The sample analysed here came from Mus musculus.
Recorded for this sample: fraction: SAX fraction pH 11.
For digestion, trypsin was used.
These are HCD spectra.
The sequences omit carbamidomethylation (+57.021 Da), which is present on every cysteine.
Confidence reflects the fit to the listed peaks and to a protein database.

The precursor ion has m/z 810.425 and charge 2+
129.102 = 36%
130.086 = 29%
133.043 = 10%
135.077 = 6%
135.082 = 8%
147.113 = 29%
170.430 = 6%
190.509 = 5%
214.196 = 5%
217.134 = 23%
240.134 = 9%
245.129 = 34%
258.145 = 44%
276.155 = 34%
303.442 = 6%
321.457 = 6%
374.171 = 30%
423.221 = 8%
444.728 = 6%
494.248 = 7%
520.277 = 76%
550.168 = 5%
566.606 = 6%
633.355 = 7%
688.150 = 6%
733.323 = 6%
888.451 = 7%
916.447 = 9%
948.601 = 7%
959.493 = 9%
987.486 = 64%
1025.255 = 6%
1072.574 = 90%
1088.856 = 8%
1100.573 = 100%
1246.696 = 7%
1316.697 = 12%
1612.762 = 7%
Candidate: [+42.0106]-ASASSSRAGVALPFEK
Assignment confidence: highly likely
Also possible: none found
Modifications: acetylation on the N-terminus
Elemental formula: C70H114N20O24
Monoisotopic mass: 1618.8315 Da
Explained intensity: 82%
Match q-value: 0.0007
Order taken from the database: A1-V10
Fragment matches: b12 1100.57; a12 1072.57; y4 520.28; b11 987.49; y2-H2O 258.15; y1-H2O 129.10; internal-PF 245.13; y2 276.16; internal-PFE 374.17; y1 147.11; y1-NH3 130.09; internal-PF-CO 217.13; a11 959.49; b10 916.45; y3 423.22; a10 888.45; b11 2+ 494.25; y5 633.36